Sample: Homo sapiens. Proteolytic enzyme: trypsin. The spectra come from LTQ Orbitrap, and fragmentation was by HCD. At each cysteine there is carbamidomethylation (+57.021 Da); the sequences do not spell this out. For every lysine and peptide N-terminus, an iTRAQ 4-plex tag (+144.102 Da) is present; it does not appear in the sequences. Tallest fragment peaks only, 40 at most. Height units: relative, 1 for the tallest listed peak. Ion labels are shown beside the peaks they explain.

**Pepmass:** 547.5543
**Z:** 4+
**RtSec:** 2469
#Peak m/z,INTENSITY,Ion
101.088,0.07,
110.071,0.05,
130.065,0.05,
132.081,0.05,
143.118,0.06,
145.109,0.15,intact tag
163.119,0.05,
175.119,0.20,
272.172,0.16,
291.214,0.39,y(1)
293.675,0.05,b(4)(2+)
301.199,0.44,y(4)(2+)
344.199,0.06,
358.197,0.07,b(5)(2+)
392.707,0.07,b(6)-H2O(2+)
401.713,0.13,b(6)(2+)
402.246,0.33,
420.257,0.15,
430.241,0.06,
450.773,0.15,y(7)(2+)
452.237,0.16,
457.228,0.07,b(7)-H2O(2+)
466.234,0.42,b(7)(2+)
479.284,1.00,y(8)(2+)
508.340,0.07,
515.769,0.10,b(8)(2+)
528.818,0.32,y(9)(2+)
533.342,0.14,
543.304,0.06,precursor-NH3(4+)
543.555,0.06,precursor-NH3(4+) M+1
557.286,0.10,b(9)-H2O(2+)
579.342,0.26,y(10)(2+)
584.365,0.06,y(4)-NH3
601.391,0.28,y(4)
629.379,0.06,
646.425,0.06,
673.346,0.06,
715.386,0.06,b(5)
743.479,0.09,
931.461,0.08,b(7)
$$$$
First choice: VRGEESEVTVGGLEPGRK
Confidence: 0.99
Close rivals: none
Mods: only the fixed ones
Molecular formula: C87[13C]6H159N27[15N]2O31
Calculated monoisotopic mass: 2186.1899 Da
Mass error: -0.8 ppm
Matched intensity: 69%
Bonds covered: 10 of 17
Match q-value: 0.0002
Source protein: Tenascin-X (TNXB, P22105)
Species: Homo sapiens
Precursor neutral mass: 2186.188 Da